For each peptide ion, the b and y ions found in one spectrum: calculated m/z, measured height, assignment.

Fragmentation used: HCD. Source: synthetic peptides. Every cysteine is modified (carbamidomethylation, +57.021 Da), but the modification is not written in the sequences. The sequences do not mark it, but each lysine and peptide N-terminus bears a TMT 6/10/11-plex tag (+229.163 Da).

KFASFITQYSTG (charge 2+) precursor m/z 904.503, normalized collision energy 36
177.087 11 y2
576.863 90 b6^2+
587.428 18 b1
627.387 80 b7^2+
691.416 100 b8^2+
734.497 12 b2
772.948 20 b9^2+
805.534 18 b3
816.464 7 b10^2+
892.566 27 b4
1039.634 63 b5
1152.718 41 b6
1253.766 28 b7
1381.824 16 b8

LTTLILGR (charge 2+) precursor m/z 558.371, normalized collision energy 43
175.119 78 y1
232.140 17 y2
343.254 40 b1
345.224 15 y3
444.302 22 b2
458.309 9 y4
545.350 88 b3
571.393 10 y5
658.434 100 b4
672.440 10 y6
771.518 36 b5
773.488 32 y7
884.602 8 b6

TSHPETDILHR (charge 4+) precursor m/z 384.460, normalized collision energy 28
156.593 7 y2^2+
175.119 16 y1
213.135 7 y3^2+
252.145 1 y6^3+
269.677 6 y4^2+
278.158 6 b3^2+
312.178 50 y2
327.510 27 y8^3+
331.218 3 b1
377.714 4 y6^2+
391.206 11 b5^2+
418.250 20 b2
425.262 31 y3
441.730 5 b6^2+
442.235 6 y7^2+
490.762 13 y8^2+
499.243 100 b7^2+
538.346 4 y4
555.309 30 b3
555.785 9 b8^2+
612.327 1 b9^2+
653.373 3 y5
754.421 7 y6
883.463 4 y7

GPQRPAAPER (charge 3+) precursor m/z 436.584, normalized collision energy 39
175.119 87 y1
201.111 3 y3^2+
287.192 49 b1
304.162 2 y2
320.674 8 y6^2+
334.706 35 b4^2+
384.244 5 b2
398.725 2 y7^2+
401.214 26 y3
418.751 18 b6^2+
454.269 55 b7^2+
462.754 2 y8^2+
472.251 22 y4
511.281 9 y9^2+
512.303 28 b3
543.289 28 y5
567.317 25 b9^2+
640.341 100 y6
668.404 1 b4

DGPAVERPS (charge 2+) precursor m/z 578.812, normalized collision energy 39
203.103 50 y2
345.197 59 b1
359.204 14 y3
402.219 15 b2
477.764 76 b7^2+
488.246 8 y4
526.290 15 b8^2+
669.377 44 b5
755.405 10 y7
798.419 34 b6
812.426 100 y8

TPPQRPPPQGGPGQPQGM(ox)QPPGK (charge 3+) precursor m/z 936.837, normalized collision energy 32
265.679 4 y3^2+
314.205 13 y4^2+
331.218 62 b1
376.276 6 y1
405.245 6 b5^2+
433.297 5 y2
530.350 20 y3
592.818 24 y9^2+
614.854 3 b9^2+
627.403 100 y4
643.364 1 b10^2+
653.382 2 b4
671.875 3 b11^2+
733.885 4 y12^2+
748.912 4 b13^2+
755.461 8 y5
790.906 3 y14^2+
809.483 16 b5
812.941 47 b14^2+
861.468 2 b15^2+
902.497 2 y6
903.462 3 y16^2+
925.497 14 b16^2+
951.988 2 y17^2+
954.008 7 b17^2+
959.518 7 y7
1000.515 12 y18^2+
1027.526 5 b18^2+
1078.565 2 y19^2+
1091.555 20 b19^2+
1184.630 15 y9
1191.121 2 y21^2+
1228.700 2 b9
1239.647 33 y22^2+
1285.721 3 b10
1342.743 5 b11
1496.817 2 b13
1624.876 13 b14

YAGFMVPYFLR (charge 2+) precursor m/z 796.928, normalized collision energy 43
175.119 70 y1
288.203 14 y2
393.234 42 b1
464.271 23 b2
521.292 44 b3
668.361 100 b4
695.388 30 y5
794.456 9 y6
799.401 91 b5
898.469 43 b6
925.496 12 y7
1129.586 11 y9
1200.623 16 y10

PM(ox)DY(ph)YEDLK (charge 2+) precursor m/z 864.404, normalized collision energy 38
327.223 2 b1
376.276 59 y1
474.258 5 b2
489.360 100 y2
589.285 16 b3
604.387 20 y3
733.429 11 y4
896.493 10 y5
1139.522 16 y6
1239.448 7 b7
1254.549 7 y7
1352.532 3 b8

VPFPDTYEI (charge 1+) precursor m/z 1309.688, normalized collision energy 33
329.239 100 b1
426.291 10 b2
573.360 44 b3
737.335 44 y6
785.440 26 b5
884.404 5 y7
886.487 5 b6
981.456 34 y8
1178.593 10 b8

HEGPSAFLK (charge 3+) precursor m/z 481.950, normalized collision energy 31
245.184 3 y2^2+
277.150 15 b3^2+
325.677 12 b4^2+
367.229 15 b1
369.193 28 b5^2+
376.276 100 y1
404.711 31 b6^2+
478.245 8 b7^2+
489.360 90 y2
496.272 13 b2
553.293 49 b3
636.428 46 y3
707.465 17 y4
737.378 7 b5
794.497 11 y5
808.415 19 b6
955.484 9 b7